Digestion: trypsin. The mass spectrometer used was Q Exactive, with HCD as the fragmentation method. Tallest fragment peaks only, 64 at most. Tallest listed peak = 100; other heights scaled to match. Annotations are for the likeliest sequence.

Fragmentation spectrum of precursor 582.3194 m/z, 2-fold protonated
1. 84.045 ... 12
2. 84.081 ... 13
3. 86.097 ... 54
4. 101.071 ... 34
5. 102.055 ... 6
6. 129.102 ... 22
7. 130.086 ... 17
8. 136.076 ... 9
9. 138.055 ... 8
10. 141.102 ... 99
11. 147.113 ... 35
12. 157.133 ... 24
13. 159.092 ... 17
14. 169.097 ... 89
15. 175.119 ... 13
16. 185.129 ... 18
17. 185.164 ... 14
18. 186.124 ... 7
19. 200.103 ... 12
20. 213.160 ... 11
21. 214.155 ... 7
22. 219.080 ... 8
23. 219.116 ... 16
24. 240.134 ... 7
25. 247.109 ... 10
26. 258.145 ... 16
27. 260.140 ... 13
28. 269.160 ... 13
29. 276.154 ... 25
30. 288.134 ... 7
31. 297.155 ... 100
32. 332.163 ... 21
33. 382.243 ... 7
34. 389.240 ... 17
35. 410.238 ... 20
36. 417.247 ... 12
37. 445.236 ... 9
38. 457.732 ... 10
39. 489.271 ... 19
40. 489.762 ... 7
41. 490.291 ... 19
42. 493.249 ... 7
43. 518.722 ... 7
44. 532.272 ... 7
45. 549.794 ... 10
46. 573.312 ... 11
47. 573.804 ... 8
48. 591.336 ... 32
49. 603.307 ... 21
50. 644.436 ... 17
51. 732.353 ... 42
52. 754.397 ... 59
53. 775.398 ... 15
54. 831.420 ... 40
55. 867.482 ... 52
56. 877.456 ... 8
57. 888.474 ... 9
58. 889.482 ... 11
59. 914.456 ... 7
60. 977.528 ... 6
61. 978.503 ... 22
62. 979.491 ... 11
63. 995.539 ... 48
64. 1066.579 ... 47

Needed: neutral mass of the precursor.
Mass (neutral) 1162.624 Da, computed as (m/z − 1.00728) × 2.

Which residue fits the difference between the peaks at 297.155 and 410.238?
Measured gap 113.083 versus residue mass 113.084: a match to leucine or isoleucine (L/I).

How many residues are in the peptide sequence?
The peptide is 10 residues long.

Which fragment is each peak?
y1 at 147.113, y2 at 276.154, y3 at 389.240, y4 at 490.291, y5 at 591.336, y6 at 754.397, y7 at 867.482, y8 at 995.539, y9 at 1066.579, b2 at 169.097, b3 at 297.155, b4 at 410.238, b7 at 775.398, b8 at 888.474, y1-H2O at 129.102, y1-NH3 at 130.086, y2-H2O at 258.145, y8-H2O at 977.528, y8-NH3 at 978.503, y8-H2O++ at 489.271, y8-NH3++ at 489.762, a2 at 141.102, a3 at 269.160, a4 at 382.243, parent-NH3++ at 573.804, AQ internal at 200.103, E-H2O immonium at 84.045, K-NH3 immonium at 84.081, L/I immonium at 86.097, Q immonium at 101.071, E immonium at 102.055, Y immonium at 136.076

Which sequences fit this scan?
PAQLYTTLEK
Estimated probability: 0.99

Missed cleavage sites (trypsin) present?
No site was missed.

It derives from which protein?
Bifunctional purine biosynthesis protein ATIC (PSYICH_LOCUS1701, A0A9P0CFK2), residues 218 to 227.

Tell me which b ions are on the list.
b2, b3, b4, b7 and b8.

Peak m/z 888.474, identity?
Assignment for m/z 888.474: b8, i.e. the first 8 residues (PAQLYTTL), charge 1+.